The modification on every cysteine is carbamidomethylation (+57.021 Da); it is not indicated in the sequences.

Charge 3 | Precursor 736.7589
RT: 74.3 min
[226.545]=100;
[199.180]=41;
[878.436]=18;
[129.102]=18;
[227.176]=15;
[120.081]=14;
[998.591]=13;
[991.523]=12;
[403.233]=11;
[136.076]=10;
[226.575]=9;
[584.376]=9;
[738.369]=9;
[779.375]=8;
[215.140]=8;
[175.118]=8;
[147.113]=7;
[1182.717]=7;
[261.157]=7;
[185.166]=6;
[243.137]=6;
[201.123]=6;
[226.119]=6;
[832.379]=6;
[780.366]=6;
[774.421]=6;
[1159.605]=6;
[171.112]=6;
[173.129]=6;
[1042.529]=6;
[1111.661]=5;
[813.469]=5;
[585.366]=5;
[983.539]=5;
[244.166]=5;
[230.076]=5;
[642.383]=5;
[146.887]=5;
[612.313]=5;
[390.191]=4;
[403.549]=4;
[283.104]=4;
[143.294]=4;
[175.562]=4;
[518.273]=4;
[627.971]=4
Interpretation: LIEGAVNDLTAITGQKPLINK
Reliability: good, 90%
Mods: none
Observed mass: 2207.255 Da
Order not shown by the fragments: E3-V6, N7-L9, A11-I12, T13-K16
Annotation:
- 199.180: a2
- 129.102: y1-H2O
- 227.176: b2
- 998.591: y9
- 584.376: y5
- 147.113: y1
- 1182.717: y11
- 261.157: y2
- 813.469: y15++
- 244.166: y4++
- 642.383: y12++

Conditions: The sample: material: tomb wall material. The protease here was trypsin. The measurements used Orbitrap Exploris 480 as the mass spectrometer and HCD for fragmentation.